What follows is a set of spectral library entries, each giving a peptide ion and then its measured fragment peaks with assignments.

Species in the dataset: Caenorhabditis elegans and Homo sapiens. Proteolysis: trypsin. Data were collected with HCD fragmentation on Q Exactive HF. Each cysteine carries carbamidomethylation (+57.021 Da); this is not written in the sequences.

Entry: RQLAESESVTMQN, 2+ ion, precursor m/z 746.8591
```text
104.053/54.0 "Imm-M"
110.072/36.0
112.051/14.9
129.066/19.0
129.103/35.7
130.087/20.3
133.061/48.5 "y1"
136.062/18.0
136.076/31.0
147.113/46.6
149.074/10.8
152.057/12.8
157.097/18.6
159.076/16.8
159.113/10.9
169.061/18.5
169.134/12.8
175.118/38.0
186.088/21.4
197.128/14.9
199.072/12.8
202.083/14.0
205.101/29.2
213.033/12.2
217.082/19.2
226.083/24.0
227.066/30.0
230.078/16.6
233.096/27.0
243.110/75.8 "y2-H2O"
244.093/100.0 "y2-NH3"
244.166/23.6
248.161/13.2
251.149/16.3
260.105/41.0
260.198/11.6
261.120/57.7 "y2"
270.145/15.1
302.707/12.6
357.248/36.9
361.156/11.5 "internal TMQ"
375.133/15.7 "y3-NH3"
392.163/11.7 "y3"
442.219/21.8 "b8-H2O 2+"
451.219/13.0 "b8 2+"
533.268/13.5
542.276/13.7 "b10-H2O 2+"
551.281/30.5 "b10 2+"
598.330/16.9 "b5"
631.351/14.3
641.332/15.3
814.406/39.1 "b7"
816.419/16.2
883.429/28.0 "b8-H2O"
901.443/47.7 "b8"
972.515/61.0 "a9"
1000.511/53.5 "b9"
1012.532/11.1
1057.536/14.4
1073.558/17.8 "a10"
1083.546/42.4 "b10-H2O"
1101.547/54.5 "b10"
1204.602/43.2 "a11"
1232.585/30.6 "b11"
```
How sure: 99%

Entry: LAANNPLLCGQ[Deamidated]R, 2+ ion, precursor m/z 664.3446
```text
101.072/7.1
102.055/13.4
110.072/68.1
120.081/12.6
129.103/36.2
130.087/19.3
136.076/25.5
147.113/31.5
155.081/18.9
155.117/7.7
157.134/27.2 "a2"
158.093/6.2 "y1-NH3"
171.113/6.1
175.119/27.9 "y1"
183.113/17.3
183.149/19.1
185.129/46.5 "b2"
186.088/14.6
197.129/10.8
200.140/54.1
211.144/13.1
215.139/26.8
228.135/8.1
229.093/7.4
234.145/5.9
235.083/6.4
237.124/16.0
243.134/10.4
251.104/8.0
252.109/21.2
254.150/13.9
256.167/8.8 "b3"
260.197/14.5
283.104/7.0
300.131/7.3 "internal ANN"
325.191/8.6
360.201/14.9
369.178/24.1
422.203/6.5
422.718/12.5 "y7 2+"
424.159/6.0
439.233/7.8 "internal NNPL"
440.251/8.3
450.199/6.1
462.716/16.7
467.226/8.8 "b5-NH3"
468.243/6.9
519.740/6.8
521.214/29.3 "y4"
555.254/7.9
566.295/12.0
586.295/17.7
598.296/6.4
634.299/27.5 "y5"
747.385/18.0 "y6"
844.437/100.0 "y7"
936.432/7.9
958.485/19.1 "y8"
1049.508/6.1
1053.547/7.5
1072.521/14.8 "y9"
1083.522/6.3
1143.554/15.2 "y10"
1214.597/6.2 "y11"
```
How sure: 98%

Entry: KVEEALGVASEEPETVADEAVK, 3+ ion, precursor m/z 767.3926
```text
159.077/17.1
169.097/77.9
171.113/17.2
173.129/15.4
175.120/54.5
181.061/17.1
183.149/23.2
185.093/28.8
185.165/18.5
187.072/17.3
187.109/15.1
187.144/31.5
189.087/20.1
199.072/15.5
199.108/34.0
200.140/14.2
201.123/29.5
213.087/18.0
213.160/17.7
215.139/24.5
217.082/25.4
226.120/20.7
227.102/42.2
228.134/27.1 "internal GVA"
230.114/15.8
241.083/17.4
242.151/15.8 "internal ALG"
245.077/17.0
256.130/21.9
258.145/14.5 "internal VAS"
259.093/17.0
282.181/43.8
310.141/15.3
446.261/20.6 "y4"
520.767/15.4 "y10-H2O 2+"
529.773/49.0 "y10 2+"
557.298/16.8 "b5"
614.265/17.2
632.326/43.4 "y6"
633.321/17.5
670.367/20.8 "b6"
727.405/40.2 "b7"
731.387/21.7 "y7"
758.847/16.3
775.391/18.0
826.467/37.5 "b8"
832.442/42.5 "y8"
856.918/16.7
860.400/15.6
861.391/22.6
881.894/17.9
897.517/27.3 "b9"
912.429/20.0
938.437/17.5
961.467/25.9 "y9"
962.441/25.8
1043.514/14.9
1058.534/100.0 "y10"
1090.509/17.0
1113.569/17.8 "b11"
1242.609/17.2 "b12"
1251.548/14.9
1252.531/35.7
1365.614/16.0
```
How sure: 99%

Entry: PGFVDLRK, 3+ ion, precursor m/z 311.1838
```text
70.066/100.0 "Imm-P"
72.081/49.4 "Imm-V"
74.061/6.2 "y1 2+"
84.045/11.4
84.081/39.5 "Imm-K-NH3"
86.097/68.5 "Imm-L/I"
88.040/11.1 "Imm-D"
100.076/7.5
102.056/4.3
102.092/11.0
110.072/7.0
112.087/5.5 "Imm-R-NH3"
120.081/72.7 "Imm-F"
123.117/18.0
127.087/10.3 "a2"
129.066/4.4
129.102/24.1 "y1-H2O"
130.086/22.4 "y1-NH3"
131.061/69.3
136.076/13.6
141.102/4.6
143.094/30.7
145.050/4.1
147.113/27.5 "y1"
152.071/4.2
155.082/30.3 "b2"
159.088/11.0
169.098/3.9
169.133/7.2
175.119/21.5
177.102/48.0 "internal GF-CO"
181.043/22.3
187.117/14.7
197.128/14.9
201.122/6.0
202.107/7.8
205.097/17.2 "internal GF"
208.653/37.1 "y3 2+"
212.104/7.7
212.139/9.5
213.033/11.2
219.149/9.7
244.815/5.4
245.149/6.5
253.166/9.7
254.149/7.1
286.188/6.5 "y2-NH3"
288.173/7.2
288.204/24.7
293.088/5.1
296.172/8.3
302.151/14.5 "b3"
302.196/9.5
303.213/10.5 "y2"
304.167/4.3 "internal GFV"
315.700/5.6 "y5 2+"
334.186/4.4
345.706/4.1
373.224/4.8
389.237/3.8 "y6 2+"
403.229/9.5
416.298/29.0 "y3"
531.326/22.6 "y4"
630.393/14.9 "y5"
```
How sure: 99%